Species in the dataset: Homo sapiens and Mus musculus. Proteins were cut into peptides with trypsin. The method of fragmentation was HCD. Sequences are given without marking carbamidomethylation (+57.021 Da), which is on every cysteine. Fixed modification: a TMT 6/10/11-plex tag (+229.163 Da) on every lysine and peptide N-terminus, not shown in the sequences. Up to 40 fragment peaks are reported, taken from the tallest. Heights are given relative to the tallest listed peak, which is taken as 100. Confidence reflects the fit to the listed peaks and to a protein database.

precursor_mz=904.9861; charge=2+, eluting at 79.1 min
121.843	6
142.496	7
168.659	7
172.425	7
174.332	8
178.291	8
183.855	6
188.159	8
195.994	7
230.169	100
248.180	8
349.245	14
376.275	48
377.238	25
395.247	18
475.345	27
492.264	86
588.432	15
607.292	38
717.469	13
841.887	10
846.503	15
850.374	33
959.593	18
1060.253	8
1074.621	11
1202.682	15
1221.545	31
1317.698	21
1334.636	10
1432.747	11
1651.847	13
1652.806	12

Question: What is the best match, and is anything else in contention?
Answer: FN(deam)DQDIEEIVK (prob. 99%)

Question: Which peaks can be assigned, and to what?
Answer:
230.169 whole tag
349.245 a1
376.275 y1
377.238 b1
475.345 y2
492.264 b2
588.432 y3
607.292 b3
717.469 y4
846.503 y5
850.374 b5
959.593 y6
1074.621 y7
1202.682 y8
1221.545 b8
1317.698 y9
1334.636 b9
1432.747 y10

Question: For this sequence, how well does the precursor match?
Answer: The calculated m/z comes out at 904.9877, for an error of -1.8 ppm.

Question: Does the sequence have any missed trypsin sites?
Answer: No missed sites.